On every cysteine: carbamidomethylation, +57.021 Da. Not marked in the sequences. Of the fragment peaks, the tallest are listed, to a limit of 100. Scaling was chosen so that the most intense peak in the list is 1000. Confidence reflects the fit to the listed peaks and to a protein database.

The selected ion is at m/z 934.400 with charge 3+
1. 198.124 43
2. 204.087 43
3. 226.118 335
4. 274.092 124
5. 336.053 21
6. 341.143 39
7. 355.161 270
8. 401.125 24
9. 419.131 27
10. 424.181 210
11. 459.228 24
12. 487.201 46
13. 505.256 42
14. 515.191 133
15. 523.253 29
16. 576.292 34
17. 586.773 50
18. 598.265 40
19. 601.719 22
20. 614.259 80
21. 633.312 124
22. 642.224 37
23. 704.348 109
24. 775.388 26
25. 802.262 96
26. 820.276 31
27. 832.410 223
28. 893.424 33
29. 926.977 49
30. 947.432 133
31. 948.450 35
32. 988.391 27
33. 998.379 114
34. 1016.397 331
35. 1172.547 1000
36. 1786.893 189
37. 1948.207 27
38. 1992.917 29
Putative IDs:
- CGSGGPGSCPVPQECVPQDGAAGAGLCR	0.90
Modified residues: only the fixed ones
Elemental formula: C110H177N37O41S4
Monoisotopic mass: 2800.1786 Da
Bond coverage: 11 of 27
From protein: Multiple epidermal growth factor-like domains protein 8 (MEGF8, Q7Z7M0)
Species: Homo sapiens
Stretches of unproven order: C1-G5, P6-C9, P10-V11, P12-V16, P17-Q18, G25-R28
Peaks accounted for:
y12	1172.547
int. PQ	226.118
b11	1016.397
int. PQE	355.161
y9	832.410
y10	947.432
int. PQEC	515.191
y6	633.312
b11-H2O	998.379
y7	704.348
b9-H2O	802.262
int. PQECV	614.259
y12++	586.773
int. PQ-CO	198.124
y4	505.256
int. PGSCPV	598.265
int. PQD	341.143
b8-H2O	642.224
y5	576.292
b9	820.276
b5	419.131
a11	988.391
y8	775.388
b5-H2O	401.125

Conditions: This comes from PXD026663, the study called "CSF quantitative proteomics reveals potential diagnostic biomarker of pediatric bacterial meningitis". Source organism: Homo sapiens. Label-free proteomics of cerebrospinal fluid from children with bacterial meningitis, viral meningitis and non-infected hospital controls. The aim is to find proteins that distinguish bacterial meningitis from the other groups as diagnostic biomarkers. The sample: material: cerebrospinal fluid. Protease: trypsin. Analysis was carried out on Q Exactive. These are deconvoluted peaks, so an ion of higher charge, the precursor included, can appear at its 1+ m/z.